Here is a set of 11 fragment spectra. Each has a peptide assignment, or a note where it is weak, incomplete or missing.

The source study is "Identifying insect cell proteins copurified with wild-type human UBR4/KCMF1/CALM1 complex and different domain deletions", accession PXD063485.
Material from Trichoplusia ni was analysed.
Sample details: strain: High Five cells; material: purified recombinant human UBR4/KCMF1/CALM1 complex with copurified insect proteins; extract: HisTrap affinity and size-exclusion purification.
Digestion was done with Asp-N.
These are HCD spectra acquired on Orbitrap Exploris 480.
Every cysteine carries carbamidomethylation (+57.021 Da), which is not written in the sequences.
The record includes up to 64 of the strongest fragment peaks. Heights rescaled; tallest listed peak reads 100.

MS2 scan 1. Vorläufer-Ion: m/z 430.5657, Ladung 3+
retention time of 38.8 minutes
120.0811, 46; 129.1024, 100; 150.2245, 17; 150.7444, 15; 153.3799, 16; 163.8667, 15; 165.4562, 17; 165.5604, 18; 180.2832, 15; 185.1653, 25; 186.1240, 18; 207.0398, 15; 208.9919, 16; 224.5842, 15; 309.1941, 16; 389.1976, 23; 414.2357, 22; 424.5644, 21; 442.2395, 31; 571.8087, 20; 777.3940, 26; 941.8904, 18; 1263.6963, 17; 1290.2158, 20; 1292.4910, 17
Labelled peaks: 442.2395: y4 | 777.3940: y7 +STF | 389.1976: y7 2+ | 414.2357: b4 | 424.5644: parent-H2O 3+ | 120.0811: F immonium
Rank 1: DGKLVSTFKGHT
Estimated probability: 0.90
Molecular formula: C57H92N16O18 | Calculated monoisotopic mass: 1288.6776 Da | Mass error: -1.8 ppm | Species: Trichoplusia ni

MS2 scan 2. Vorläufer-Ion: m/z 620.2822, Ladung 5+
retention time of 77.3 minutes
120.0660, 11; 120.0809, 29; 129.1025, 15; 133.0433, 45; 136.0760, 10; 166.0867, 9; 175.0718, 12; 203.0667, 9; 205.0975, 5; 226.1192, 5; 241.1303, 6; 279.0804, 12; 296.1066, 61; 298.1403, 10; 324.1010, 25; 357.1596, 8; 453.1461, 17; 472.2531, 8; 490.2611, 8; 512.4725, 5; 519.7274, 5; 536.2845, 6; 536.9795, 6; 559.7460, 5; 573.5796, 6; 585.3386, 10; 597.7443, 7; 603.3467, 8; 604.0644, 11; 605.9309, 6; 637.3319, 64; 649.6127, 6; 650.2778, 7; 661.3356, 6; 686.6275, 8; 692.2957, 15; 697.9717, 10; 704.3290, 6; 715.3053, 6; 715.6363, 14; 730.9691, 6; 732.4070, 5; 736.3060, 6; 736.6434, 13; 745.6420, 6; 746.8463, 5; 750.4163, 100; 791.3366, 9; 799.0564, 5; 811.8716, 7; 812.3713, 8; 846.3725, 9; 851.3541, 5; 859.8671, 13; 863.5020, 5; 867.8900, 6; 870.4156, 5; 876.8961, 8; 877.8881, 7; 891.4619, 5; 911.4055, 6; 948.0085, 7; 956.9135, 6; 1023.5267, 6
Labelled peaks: no assignments
Rank 1: unassigned

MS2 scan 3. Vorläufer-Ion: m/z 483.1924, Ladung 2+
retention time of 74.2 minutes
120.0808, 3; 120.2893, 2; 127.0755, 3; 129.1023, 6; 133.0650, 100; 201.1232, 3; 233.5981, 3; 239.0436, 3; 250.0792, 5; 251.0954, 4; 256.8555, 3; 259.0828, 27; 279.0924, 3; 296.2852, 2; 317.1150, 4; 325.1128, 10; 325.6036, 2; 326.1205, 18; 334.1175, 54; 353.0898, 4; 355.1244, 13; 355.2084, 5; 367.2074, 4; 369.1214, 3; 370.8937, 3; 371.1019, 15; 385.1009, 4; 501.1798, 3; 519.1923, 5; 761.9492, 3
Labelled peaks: no assignments
Rank 1: no confident match

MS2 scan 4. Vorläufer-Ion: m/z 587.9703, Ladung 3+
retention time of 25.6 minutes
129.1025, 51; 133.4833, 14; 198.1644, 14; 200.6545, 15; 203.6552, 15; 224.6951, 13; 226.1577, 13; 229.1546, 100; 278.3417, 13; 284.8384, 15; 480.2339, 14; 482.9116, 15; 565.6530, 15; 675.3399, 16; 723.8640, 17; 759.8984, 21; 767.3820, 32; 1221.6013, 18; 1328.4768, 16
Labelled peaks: 229.1546: y2 +PL | 759.8984: y14 2+ | 675.3399: b12 2+ | 723.8640: b13 2+ +P | 767.3820: b14 2+ +S
Rank 1: DKSKDSDRSKTTPSPL
Estimated probability: 0.90
Molecular formula: C72H124N22O29 | Calculated monoisotopic mass: 1760.8905 Da | Mass error: -0.8 ppm | Species: Trichoplusia ni

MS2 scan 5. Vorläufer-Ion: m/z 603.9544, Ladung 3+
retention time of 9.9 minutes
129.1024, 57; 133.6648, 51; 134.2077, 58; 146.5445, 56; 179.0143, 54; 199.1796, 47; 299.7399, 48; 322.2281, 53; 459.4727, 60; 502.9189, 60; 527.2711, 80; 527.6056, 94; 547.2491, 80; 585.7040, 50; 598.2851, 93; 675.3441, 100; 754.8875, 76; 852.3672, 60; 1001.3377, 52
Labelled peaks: 547.2491: y4 | 675.3441: y5 +K | 754.8875: y12 2+ | 527.2711: y13 3+ +A | 598.2851: parent-NH3 3+ | 527.6056: y13 3+ isotope
Rank 1: DDAHRPGEEKKEENR
Estimated probability: 0.60

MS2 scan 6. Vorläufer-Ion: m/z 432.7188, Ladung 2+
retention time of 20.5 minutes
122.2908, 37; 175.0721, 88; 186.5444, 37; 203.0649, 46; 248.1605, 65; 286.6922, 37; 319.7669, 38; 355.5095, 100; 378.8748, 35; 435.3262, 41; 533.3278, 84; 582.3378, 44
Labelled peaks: 248.1605: y2 +TK | 533.3278: y5 +ATL | 203.0649: b2 +DS | 175.0721: a2
Rank 1: DSEATLTK
Estimated probability: 0.80

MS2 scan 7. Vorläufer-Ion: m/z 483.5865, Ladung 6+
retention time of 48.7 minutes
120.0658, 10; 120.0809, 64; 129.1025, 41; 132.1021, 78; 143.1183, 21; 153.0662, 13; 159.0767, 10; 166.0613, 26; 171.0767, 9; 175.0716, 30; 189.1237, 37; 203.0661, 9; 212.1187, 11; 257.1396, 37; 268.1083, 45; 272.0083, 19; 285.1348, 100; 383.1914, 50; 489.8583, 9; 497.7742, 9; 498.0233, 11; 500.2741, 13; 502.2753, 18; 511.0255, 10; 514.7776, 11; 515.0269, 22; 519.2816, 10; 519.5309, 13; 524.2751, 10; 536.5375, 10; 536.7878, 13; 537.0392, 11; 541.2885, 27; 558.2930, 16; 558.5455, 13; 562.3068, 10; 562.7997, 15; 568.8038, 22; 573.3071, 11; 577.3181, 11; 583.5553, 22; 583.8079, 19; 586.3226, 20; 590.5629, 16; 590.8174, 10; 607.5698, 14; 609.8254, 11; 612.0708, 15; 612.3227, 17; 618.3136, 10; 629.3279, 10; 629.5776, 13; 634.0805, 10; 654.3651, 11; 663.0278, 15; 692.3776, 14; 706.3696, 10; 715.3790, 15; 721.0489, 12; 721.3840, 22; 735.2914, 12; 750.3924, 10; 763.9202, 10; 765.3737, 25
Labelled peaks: no assignments
Rank 1: no reliable match

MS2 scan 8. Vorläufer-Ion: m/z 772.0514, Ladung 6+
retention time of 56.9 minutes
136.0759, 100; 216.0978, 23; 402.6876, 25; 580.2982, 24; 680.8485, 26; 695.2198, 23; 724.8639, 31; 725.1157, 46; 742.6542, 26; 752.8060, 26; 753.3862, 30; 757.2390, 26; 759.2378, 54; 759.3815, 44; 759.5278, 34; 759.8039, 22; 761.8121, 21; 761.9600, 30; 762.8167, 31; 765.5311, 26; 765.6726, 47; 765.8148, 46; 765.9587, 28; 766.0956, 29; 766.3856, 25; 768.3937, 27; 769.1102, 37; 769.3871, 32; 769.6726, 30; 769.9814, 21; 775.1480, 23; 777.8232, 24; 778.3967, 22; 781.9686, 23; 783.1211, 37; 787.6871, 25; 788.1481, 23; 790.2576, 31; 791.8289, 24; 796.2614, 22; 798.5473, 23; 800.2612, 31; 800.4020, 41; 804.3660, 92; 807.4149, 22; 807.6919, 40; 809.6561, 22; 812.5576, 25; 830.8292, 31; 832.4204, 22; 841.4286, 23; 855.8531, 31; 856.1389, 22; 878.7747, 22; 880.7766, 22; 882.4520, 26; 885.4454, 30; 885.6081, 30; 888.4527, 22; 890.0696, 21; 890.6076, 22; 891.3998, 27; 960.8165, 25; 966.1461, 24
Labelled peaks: no assignments
Rank 1: no confident match

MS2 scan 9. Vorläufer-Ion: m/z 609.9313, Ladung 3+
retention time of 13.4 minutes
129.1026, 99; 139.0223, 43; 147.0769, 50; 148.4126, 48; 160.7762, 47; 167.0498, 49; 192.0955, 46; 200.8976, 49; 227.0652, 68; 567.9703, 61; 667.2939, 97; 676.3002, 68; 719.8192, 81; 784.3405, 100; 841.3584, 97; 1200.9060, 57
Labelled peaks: 147.0769: y2 +AG | 676.3002: b12 2+ | 719.8192: b13 2+ +S | 784.3405: b14 2+ +E | 841.3584: b15 2+ +N | 667.2939: b12-H2O 2+
Rank 1: DSMKSSQRSQSESENAG
Estimated probability: 0.90
Molecular formula: C68H114N24O33S | Calculated monoisotopic mass: 1826.7701 Da | Mass error: +1.1 ppm | Species: Trichoplusia ni

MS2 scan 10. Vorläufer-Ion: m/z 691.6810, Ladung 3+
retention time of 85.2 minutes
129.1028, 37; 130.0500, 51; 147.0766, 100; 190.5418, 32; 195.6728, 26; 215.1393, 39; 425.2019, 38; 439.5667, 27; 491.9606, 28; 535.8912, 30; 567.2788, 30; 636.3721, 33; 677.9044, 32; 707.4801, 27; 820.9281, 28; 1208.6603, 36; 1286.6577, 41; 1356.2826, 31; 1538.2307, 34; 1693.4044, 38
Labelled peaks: no assignments
Rank 1: unidentified

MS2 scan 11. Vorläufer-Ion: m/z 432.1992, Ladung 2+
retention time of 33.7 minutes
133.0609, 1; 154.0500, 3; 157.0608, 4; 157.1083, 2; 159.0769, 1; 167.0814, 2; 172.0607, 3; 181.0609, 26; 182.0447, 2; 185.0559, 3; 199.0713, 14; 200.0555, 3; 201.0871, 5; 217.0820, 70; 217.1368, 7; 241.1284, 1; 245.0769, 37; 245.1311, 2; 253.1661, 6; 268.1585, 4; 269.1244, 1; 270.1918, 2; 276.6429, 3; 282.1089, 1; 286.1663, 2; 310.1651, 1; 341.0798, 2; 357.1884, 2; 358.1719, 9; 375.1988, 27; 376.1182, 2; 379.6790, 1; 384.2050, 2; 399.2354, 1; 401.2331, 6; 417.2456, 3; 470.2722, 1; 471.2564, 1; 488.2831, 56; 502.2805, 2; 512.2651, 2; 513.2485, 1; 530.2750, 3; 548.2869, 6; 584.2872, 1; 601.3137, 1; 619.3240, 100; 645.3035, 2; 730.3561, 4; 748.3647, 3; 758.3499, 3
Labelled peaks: 375.1988: y3 +REA | 488.2831: y4 +I | 619.3240: y5 +M | 310.1651: y5 2+ | 748.3647: y6 +E | 245.0769: b2 +DE | 376.1182: b3 +M | 645.3035: b5 +IR | 201.0871: y2-H2O | 357.1884: y3-H2O | 358.1719: y3-NH3 | 470.2722: y4-H2O | 471.2564: y4-NH3 | 601.3137: y5-H2O | 730.3561: y6-H2O | 217.0820: a2 | 217.1368: int(MI-CO) | 245.1311: int(MI) | 270.1918: int(IR) | 399.2354: int(IRE) | 401.2331: int(MIR) | 530.2750: int(EMIR)
Rank 1: DEMIREA
Estimated probability: 0.90
Runners-up: DEMLREA 0.05
The sequence fits with Ile and with Leu.
Molecular formula: C34H58N10O14S | Calculated monoisotopic mass: 862.3855 Da | Mass error: -1.9 ppm